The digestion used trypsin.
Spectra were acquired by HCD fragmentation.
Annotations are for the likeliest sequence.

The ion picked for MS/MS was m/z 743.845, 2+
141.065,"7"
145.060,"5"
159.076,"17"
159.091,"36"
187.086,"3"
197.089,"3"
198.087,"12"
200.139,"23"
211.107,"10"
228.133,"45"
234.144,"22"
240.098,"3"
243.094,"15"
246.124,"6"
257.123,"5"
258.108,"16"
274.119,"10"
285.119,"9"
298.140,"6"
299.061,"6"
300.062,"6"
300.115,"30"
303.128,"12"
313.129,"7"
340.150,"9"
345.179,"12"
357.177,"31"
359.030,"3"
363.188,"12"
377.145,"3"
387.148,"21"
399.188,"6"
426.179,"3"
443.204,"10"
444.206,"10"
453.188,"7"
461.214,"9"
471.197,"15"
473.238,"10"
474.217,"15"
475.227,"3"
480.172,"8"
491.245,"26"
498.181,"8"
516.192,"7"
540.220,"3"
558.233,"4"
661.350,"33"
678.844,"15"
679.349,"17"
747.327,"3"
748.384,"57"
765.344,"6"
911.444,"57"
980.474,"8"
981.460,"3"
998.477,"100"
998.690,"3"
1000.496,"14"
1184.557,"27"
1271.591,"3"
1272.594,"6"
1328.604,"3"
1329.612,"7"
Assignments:
234.144  y2 +SK
363.188  y3 +E
491.245  y4 +Q
661.350  y6 +GI
748.384  y7 +S
911.444  y8 +Y
998.477  y9 +S
1184.557  y10 +W
1271.591  y11 +S
1328.604  y12 +G
159.076  b2 +GT
303.128  b4 +GS
345.179  y3-H2O
473.238  y4-H2O
474.217  y4-NH3
980.474  y9-H2O
141.065  b2-H2O
198.087  b3-H2O
285.119  b4-H2O
471.197  b5-H2O
558.233  b6-H2O
145.060  int. GS
240.098  int. QE-H2O
246.124  int. SW-CO
258.108  int. QE
274.119  int. SW
159.091  imm W
Best candidate: GTGSWSYSGIQESK
Posterior probability: 99%
Other possibilities: nothing close
Modifications: none; Chemical formula: C64H95N17O24; Matched intensity: 59%; Bonds covered: 10 of 13; Protein's organism: Bdellovibrio bacteriovorus; Order not shown by the fragments: G1-T2, G9-I10, S13-K14